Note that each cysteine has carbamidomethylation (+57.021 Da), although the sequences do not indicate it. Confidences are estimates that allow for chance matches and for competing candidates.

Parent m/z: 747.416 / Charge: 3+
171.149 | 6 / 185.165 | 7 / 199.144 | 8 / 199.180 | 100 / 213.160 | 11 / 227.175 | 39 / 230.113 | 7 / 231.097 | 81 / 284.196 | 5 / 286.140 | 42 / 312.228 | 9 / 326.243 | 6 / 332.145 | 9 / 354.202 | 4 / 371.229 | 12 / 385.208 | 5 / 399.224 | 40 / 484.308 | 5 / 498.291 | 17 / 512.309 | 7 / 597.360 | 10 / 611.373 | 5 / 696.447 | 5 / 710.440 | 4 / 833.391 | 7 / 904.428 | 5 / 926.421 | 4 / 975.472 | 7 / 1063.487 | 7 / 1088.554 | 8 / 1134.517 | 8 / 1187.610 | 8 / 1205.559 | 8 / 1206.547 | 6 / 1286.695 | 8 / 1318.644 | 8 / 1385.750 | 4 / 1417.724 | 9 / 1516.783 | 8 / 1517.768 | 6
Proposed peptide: LLGDILVVVLAAHFGKDFTPD (99%)
Molecular formula: C106H166N24O29 | Intensity explained: 78% | Observed mass: 2239.226 Da | Specificity: one end was not made by the enzyme | Order taken from the database: L6-V7, F14-F18, P20-D21
Assigned peaks: a2 (199.180), y2 (231.097), int. LGD (286.140), b4 (399.224), b2 (227.175), a4 (371.229), int. LV (213.160), y3 (332.145), y13 (1417.724), int. LVV (312.228), y12 (1318.644), y14 (1516.783), y10 (1134.517), y11 (1205.559), int. VV (199.144), int. LV-CO (185.165), y9 (1063.487), b5 (512.309), int. ILV (326.243), int. VV-CO (171.149), b3 (284.196), y8 (926.421)

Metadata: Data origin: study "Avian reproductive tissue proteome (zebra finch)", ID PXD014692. This one is from Taeniopygia guttata. Sample details: run type: fraction series; extract: RIPA buffer protein extract, SDS-PAGE in-gel tryptic digest. The proteins were cleaved with trypsin. Run on Q Exactive, fragmented with HCD.